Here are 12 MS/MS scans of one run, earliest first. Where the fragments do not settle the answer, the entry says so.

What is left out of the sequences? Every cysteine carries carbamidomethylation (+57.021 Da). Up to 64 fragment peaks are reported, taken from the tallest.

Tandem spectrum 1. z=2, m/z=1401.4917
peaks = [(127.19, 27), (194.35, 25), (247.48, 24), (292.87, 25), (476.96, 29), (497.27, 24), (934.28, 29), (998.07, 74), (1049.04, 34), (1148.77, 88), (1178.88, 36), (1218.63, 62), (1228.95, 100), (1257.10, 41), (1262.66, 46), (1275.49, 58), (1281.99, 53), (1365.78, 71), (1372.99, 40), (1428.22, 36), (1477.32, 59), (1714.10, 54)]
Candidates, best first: none found

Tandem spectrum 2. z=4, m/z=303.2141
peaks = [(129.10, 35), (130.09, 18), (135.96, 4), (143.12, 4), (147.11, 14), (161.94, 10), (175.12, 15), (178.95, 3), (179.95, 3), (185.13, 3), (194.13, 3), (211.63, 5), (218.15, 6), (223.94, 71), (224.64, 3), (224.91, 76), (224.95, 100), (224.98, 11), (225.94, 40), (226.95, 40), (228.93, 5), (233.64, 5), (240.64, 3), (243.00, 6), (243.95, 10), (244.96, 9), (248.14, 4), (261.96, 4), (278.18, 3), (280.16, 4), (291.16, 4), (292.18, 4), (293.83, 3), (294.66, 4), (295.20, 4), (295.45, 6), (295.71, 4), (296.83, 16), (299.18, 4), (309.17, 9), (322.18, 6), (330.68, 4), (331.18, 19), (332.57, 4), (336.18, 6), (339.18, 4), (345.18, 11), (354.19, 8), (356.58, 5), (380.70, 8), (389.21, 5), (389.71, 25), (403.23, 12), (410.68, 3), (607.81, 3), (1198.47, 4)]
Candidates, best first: no reliable match

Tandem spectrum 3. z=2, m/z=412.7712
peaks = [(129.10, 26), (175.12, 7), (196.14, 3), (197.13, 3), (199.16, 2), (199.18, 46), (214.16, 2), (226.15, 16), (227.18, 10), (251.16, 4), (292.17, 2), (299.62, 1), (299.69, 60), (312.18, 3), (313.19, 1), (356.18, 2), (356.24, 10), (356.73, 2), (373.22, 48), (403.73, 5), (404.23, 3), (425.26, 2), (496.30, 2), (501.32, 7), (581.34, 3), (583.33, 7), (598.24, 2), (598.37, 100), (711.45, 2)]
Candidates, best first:
- ILPKPTR (prob. 85%)
- other (prob. 15%)
Theoretical neutral mass: 823.5280 Da; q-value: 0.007; Protein's organism: Homo sapiens; Order not shown by the fragments: P5-T6
What each peak is:
ion	m/z
y1	175.12
y3	373.22
y4	501.32
y4²⁺	251.16
y5	598.37
y5²⁺	299.69
y6	711.45
b2	227.18
y5-NH3	581.34
a2	199.18
int. PK	226.15

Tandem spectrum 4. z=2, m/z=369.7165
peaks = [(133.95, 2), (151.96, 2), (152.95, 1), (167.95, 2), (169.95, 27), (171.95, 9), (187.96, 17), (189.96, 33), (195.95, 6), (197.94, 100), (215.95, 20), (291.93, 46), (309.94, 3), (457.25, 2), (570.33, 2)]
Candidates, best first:
- APLGGAPR (prob. 75%)
- other (prob. 25%)
What each peak is:
ion	m/z
y5	457.25
y6	570.33

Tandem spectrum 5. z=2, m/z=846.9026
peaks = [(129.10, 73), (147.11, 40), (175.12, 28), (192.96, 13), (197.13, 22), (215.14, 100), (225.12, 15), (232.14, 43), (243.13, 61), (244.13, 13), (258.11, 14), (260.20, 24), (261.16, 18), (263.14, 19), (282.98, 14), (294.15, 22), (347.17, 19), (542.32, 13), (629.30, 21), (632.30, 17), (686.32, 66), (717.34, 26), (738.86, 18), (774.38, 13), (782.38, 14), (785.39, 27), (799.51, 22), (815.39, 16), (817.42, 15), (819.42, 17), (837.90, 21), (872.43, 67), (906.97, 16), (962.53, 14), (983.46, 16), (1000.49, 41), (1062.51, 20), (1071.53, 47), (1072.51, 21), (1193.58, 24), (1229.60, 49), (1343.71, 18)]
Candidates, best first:
- ELQEMDKDDESLIK (prob. 90%)
Theoretical neutral mass: 1691.7924 Da; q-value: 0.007; Protein's organism: Homo sapiens; Order not shown by the fragments: Q3-E4, M5-K7, D8-L12
What each peak is:
ion	m/z
y1	147.11
y2	260.20
y7	819.42
y10	1193.58
y13²⁺	782.38
b2	243.13
y1-H2O	129.10
b2-H2O	225.12
a2	215.14
precursor-H2O²⁺	837.90

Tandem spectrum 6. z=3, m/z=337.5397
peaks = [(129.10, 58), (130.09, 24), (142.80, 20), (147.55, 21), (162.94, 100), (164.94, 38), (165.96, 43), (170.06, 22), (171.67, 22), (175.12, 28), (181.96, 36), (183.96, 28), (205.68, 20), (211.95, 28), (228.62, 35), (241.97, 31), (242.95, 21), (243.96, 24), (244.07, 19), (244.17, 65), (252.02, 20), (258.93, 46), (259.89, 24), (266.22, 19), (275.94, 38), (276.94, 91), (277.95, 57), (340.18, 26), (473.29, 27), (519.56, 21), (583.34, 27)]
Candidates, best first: no confident match

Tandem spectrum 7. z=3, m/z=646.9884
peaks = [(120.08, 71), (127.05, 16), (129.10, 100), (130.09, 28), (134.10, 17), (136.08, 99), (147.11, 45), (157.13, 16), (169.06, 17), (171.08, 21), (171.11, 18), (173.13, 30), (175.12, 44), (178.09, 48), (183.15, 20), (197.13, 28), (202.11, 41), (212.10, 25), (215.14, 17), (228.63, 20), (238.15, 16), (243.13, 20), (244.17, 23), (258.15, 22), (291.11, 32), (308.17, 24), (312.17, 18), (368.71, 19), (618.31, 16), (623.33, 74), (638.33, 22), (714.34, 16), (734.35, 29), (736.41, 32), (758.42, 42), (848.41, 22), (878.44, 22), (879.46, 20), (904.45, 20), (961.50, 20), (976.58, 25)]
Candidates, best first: no reliable match

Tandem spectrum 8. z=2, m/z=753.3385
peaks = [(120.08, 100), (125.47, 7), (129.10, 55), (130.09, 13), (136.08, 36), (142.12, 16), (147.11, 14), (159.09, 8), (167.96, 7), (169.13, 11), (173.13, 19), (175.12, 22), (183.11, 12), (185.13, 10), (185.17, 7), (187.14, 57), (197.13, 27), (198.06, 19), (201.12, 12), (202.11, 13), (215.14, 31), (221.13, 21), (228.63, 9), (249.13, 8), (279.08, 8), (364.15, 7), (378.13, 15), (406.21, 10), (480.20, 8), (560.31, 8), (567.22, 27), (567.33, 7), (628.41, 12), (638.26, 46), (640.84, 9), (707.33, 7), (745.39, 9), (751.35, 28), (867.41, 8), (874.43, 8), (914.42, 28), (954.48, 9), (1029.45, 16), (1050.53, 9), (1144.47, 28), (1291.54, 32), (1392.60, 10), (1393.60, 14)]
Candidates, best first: no confident match

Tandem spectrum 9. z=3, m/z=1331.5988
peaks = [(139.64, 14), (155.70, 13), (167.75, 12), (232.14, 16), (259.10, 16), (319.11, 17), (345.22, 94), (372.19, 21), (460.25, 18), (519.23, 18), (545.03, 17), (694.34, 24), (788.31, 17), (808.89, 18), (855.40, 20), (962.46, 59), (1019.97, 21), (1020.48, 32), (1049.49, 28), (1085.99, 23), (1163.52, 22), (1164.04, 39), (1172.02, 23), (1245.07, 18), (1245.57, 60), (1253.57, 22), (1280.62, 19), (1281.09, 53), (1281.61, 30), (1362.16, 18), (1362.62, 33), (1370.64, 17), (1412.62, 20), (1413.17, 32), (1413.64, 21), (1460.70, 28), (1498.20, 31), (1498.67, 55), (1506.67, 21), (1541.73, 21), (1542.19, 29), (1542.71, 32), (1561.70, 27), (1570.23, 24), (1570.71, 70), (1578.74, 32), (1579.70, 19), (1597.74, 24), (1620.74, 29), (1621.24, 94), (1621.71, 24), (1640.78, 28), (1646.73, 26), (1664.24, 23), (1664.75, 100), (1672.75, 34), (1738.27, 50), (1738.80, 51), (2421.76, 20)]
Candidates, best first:
- LSGNM(+15.99)FSTGSGNTYAYGVMDSGYRPNLSPEEAYDLGR (prob. 90%)
Theoretical neutral mass: 3991.7629 Da; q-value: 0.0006; Protein's organism: Homo sapiens; Order not shown by the fragments: L1-N4, G9-S10, G11-A15, G17-M19, S21-Y23, P25-S28, P29-E31, A32-Y33, G36-R37
What each peak is:
ion	m/z
y2	232.14
y3	345.22
y4	460.25
y6	694.34
y9	1049.49
y13	1460.70
y14²⁺	808.89
y17²⁺	962.46
y18²⁺	1019.97
y21²⁺	1163.52
y22²⁺	1245.07
y27²⁺	1498.20
y29²⁺	1570.23
y30²⁺	1620.74
y31²⁺	1664.24
b4	372.19
b5	519.23
y29-NH3²⁺	1561.70
int. SGN	259.10
int. GNM(+15.99)	319.11
y18²⁺ M+1	1020.48
y30²⁺ M+1	1621.24

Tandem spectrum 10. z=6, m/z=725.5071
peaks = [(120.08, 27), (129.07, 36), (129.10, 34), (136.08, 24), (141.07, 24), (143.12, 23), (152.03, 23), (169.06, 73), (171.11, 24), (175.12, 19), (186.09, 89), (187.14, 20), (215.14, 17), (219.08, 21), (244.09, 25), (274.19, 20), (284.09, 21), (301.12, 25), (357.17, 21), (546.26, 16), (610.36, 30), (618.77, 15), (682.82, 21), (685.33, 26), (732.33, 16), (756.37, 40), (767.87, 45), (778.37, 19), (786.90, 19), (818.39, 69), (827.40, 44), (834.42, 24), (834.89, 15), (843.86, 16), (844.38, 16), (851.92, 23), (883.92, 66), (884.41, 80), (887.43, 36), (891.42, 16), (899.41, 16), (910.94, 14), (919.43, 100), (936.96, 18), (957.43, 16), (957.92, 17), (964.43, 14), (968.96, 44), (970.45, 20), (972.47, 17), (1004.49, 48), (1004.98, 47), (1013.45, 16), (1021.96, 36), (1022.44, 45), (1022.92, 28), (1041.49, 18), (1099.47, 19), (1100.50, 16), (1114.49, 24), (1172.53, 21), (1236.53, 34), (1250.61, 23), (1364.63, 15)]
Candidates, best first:
- GQDMETEAHQNKLEEMINELAVAMTAVKHEQEYM(+15.99)EVR (prob. 90%)
Theoretical neutral mass: 4346.9916 Da; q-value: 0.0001; Protein's organism: Homo sapiens; Order not shown by the fragments: G1-Q2, M4-E19, A26-V27, Q31-E32, Y33-E35
What each peak is:
ion	m/z
y1	175.12
y2	274.19
y5²⁺	357.17
y7	970.45
y8	1099.47
y9	1236.53
y9²⁺	618.77
y10	1364.63
y10²⁺	682.82
y12²⁺	767.87
y13²⁺	818.39
y14²⁺	883.92
y15²⁺	919.43
y16²⁺	968.96
y17²⁺	1004.49
b2	186.09
b3	301.12
b19²⁺	1114.49
y9-CH4SO	1172.53
y15-CH4SO²⁺	887.43
y15-NH3²⁺	910.94
b2-NH3	169.06
b3-NH3	284.09
int. AV-CO	143.12
int. AV	171.11
int. QD	244.09
Y immonium	136.08
y14²⁺ M+1	884.41
Likely interfering peptide: AGYTDKVVIGMDVAASEFFR, charge 3, m/z 726.03; its peaks: b2 129.07, y5 685.33, y6 756.37, y7 827.40, b12 1250.61

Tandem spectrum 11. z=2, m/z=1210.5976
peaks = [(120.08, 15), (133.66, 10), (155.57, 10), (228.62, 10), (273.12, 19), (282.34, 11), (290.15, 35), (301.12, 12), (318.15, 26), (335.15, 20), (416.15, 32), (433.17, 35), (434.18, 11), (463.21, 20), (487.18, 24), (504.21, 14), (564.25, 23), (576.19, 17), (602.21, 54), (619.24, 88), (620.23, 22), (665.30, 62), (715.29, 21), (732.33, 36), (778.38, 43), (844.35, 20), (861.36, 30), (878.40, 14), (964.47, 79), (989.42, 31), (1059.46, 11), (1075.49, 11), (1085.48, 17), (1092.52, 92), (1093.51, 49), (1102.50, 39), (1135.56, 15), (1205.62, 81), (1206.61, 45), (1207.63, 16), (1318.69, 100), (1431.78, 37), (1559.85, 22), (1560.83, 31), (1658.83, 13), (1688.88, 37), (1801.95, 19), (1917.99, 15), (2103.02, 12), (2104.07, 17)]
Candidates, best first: no confident match

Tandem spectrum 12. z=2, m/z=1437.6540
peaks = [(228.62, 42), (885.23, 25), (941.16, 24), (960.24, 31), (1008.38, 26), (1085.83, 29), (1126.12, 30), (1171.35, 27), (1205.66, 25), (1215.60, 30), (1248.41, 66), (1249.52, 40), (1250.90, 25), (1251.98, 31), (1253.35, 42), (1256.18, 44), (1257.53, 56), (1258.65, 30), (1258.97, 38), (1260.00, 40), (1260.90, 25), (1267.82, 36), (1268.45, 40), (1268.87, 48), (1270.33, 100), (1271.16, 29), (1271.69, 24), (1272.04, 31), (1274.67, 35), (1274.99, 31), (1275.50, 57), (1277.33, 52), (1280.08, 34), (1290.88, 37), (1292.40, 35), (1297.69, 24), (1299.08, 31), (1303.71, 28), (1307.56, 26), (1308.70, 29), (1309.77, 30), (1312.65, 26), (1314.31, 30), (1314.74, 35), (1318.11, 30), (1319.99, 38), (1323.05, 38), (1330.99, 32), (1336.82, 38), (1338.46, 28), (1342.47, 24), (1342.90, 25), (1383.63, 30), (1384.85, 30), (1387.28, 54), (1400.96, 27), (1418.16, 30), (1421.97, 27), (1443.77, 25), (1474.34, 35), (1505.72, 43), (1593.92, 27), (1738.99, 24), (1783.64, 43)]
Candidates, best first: unknown

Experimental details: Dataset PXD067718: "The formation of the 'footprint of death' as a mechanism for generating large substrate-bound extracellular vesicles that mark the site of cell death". Biological source: Homo sapiens. The study describes a substrate-bound membranous 'footprint of death' (FOOD) left by retracting apoptotic cells, which vesicularises into large extracellular vesicles. Label-free proteomics compared proteins in FOOD enriched in situ from A431 cells after apoptosis induction with proteins in apoptotic cells. Each sample was separated by gel electrophoresis into 10 bands analysed separately. Conditions of this sample: strain: A431; treatment: BH3-mimetic cocktail (ABT-737 plus S63845); dose: 2.5 µM ABT-737, 0.5 µM S63845. Digestion was done with trypsin. Which instrument and fragmentation? Orbitrap Eclipse and HCD.